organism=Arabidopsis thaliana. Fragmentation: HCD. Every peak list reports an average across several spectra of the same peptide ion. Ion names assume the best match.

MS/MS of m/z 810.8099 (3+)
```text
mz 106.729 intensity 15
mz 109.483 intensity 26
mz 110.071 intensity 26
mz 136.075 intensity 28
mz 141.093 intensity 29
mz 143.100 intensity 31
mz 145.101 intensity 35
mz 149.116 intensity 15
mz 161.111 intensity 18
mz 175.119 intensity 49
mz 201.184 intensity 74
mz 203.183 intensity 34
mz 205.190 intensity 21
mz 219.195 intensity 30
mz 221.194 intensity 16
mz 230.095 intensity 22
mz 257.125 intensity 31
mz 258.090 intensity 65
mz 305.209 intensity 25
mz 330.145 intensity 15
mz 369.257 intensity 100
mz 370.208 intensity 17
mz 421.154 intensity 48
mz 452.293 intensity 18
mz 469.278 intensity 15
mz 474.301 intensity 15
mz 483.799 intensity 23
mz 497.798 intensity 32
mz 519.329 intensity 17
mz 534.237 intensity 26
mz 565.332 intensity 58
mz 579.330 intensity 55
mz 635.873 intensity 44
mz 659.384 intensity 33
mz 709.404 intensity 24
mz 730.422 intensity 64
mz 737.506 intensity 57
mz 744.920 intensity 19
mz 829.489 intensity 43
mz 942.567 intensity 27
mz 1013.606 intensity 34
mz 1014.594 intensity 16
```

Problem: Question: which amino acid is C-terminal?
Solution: Arginine, i.e. R.

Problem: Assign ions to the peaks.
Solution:
175.119	y1
474.301	y4
659.384	y6
730.422	y7
829.489	y8
942.567	y9
1013.606	y10
737.506	b1
369.257	b1 2+
497.798	b3 2+
579.330	b4 2+
635.873	b5 2+
709.404	b6 2+
744.920	b7 2+
230.095	internal-PC[+57.0215]-CO
257.125	internal-AGQ
258.090	internal-PC[+57.0215]
370.208	internal-AGQL
421.154	internal-PC[+57.0215]Y
534.237	internal-PC[+57.0215]YL
136.075	Y immonium
305.209	intact tag
1014.594	y10 iso1

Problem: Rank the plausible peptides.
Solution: [+304.2054]-K[+304.2054]PC[+57.0215]YLFALVAGQLVSR
Conf.: 99%

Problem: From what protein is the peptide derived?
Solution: Puromycin-sensitive aminopeptidase (MPA1, Q8H0S9), residues 186 to 201.

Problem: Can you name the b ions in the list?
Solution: b1, b3, b4, b5, b6 and b7.

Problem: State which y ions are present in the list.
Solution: y1, y4, y6, y7, y8, y9 and y10.